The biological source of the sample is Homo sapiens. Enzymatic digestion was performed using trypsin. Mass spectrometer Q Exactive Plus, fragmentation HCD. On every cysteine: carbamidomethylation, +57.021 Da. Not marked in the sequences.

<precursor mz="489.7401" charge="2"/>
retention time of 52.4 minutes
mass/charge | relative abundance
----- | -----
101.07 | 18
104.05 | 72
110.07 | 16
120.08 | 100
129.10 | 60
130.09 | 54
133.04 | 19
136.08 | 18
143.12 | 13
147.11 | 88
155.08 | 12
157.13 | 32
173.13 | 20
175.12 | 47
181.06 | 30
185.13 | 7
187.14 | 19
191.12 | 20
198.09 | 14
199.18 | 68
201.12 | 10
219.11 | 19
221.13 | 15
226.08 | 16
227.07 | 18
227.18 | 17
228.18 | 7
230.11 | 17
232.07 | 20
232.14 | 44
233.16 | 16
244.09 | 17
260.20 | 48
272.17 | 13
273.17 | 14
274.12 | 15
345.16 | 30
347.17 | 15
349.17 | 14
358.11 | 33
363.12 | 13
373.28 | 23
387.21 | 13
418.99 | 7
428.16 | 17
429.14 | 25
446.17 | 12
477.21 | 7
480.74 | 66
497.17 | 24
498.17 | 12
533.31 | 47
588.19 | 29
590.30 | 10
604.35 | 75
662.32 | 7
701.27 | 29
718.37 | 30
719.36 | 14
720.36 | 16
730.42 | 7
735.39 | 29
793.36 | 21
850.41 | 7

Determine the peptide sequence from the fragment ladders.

The 2+ precursor ion, m/z 489.7401, has neutral mass 977.466 Da.

Stepping through the y ions from the C-terminus, beginning from water plus a proton (19.018):
y1 147.11: +128.09 = K
y2 260.20: +113.09 = L/I
y3 373.28: +113.08 = L/I
y4 533.31: +160.03 = C(+57.02)
y5 604.35: +71.04 = A
y6 735.39: +131.04 = M
What remains between the final y ion and the whole peptide (MH+)? 243.08 = a gap consistent with D + Q, or E + N, or G + W

We read the b series from the N-terminus, starting from a proton (1.007):
b2 244.09: +243.08 = a gap consistent with D + Q, or E + N, or G + W
b4 446.17: +202.08 = a gap consistent with A + M, or T + T

Together the steps give [243.08]MACLLK, with each open stretch written as its mass. Each L may be isoleucine.

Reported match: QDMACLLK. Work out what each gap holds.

- QD: calculated 243.086, observed 243.08
Its calculated mass is 977.467 Da, and the precursor gives 977.466.

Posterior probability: 99%
Ion assignments: y1 147.11; y5 604.35; imm M 104.05; int LL-CO 199.18; p-H2O 2+ 480.74; y1-H2O 129.10; y1-NH3 130.09; y2 260.20; y4 533.31; b3-NH3 358.11; y6-NH3 718.37; int ACL 345.16; b5-H2O 588.19; y6 735.39; b6-H2O 701.27; b4-NH3 429.14; y3 373.28; int AC 232.07; imm C(cam) 133.04; a1 101.07; b2-NH3 227.07; int LL 227.18; b4-H2O 428.16; b2 244.09; b2-H2O 226.08; int CL 274.12; int CLL 387.21; int MAC 363.12; b4 446.17